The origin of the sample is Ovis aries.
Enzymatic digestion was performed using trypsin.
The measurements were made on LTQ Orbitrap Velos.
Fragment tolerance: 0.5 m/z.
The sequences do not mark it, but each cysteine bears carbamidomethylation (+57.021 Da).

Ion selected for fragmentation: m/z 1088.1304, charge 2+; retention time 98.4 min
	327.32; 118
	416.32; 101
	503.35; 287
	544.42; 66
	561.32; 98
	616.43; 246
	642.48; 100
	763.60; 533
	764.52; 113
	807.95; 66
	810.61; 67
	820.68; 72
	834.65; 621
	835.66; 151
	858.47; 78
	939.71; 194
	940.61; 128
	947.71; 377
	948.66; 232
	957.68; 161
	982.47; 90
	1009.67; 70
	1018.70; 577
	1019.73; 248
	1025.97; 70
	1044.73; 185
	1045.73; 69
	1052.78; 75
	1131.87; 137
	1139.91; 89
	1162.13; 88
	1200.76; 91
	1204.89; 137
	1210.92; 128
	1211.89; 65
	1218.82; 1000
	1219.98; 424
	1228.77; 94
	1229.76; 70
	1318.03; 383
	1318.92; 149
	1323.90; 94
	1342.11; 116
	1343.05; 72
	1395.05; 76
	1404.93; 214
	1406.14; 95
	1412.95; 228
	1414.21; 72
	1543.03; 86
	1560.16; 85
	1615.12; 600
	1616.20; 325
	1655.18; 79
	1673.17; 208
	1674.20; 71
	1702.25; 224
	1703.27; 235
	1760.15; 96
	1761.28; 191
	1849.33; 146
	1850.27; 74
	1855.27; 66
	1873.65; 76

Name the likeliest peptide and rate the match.
1) NVIFSPLSVSIALAFLSLGAR (confident)

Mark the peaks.
- 1218.82: y12
- 834.65: y8
- 1615.12: y16
- 1018.70: y10
- 763.60: y7
- 1219.98: y12 M+1
- 1318.03: y13
- 947.71: y9
- 1616.20: y16 M+1
- 503.35: y5
- 1019.73: y10 M+1
- 616.43: y6
- 1703.27: y17 M+1
- 948.66: y9 M+1
- 1412.95: b14
- 1702.25: y17
- 1404.93: y14
- 1673.17: b16
- 939.71: b9-H2O
- 1044.73: b10
- 957.68: b9
- 835.66: y8 M+1
- 1318.92: y13 M+1
- 1849.33: y18
- 1131.87: y11
- 1210.92: b12-H2O
- 327.32: b3
- 764.52: y7 M+1
- 416.32: y4
- 561.32: b5
- 1760.15: b17
- 1228.77: b12
- 1323.90: b13-H2O
- 1200.76: y12-H2O or a12
- 1543.03: b15-NH3
- 1560.16: b15
- 1655.18: b16-H2O
- 858.47: b8
- 1395.05: b14-H2O
- 1850.27: y18 M+1
- 1674.20: b16 M+1
- 1229.76: b12 M+1
- 1045.73: b10 M+1
- 1855.27: b18-H2O
- 544.42: b5-NH3

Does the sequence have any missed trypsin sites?
None present.

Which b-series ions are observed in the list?
b3, b5, b8, b9, b10, b12, b14, b15, b16 and b17.

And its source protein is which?
Uncharacterized protein (LOC101116892, A0AC11BCX1), residues 127 to 147 (not unique: other genes encoding it, 1).

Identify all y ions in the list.
y4, y5, y6, y7, y8, y9, y10, y11, y12, y13, y14, y16, y17 and y18.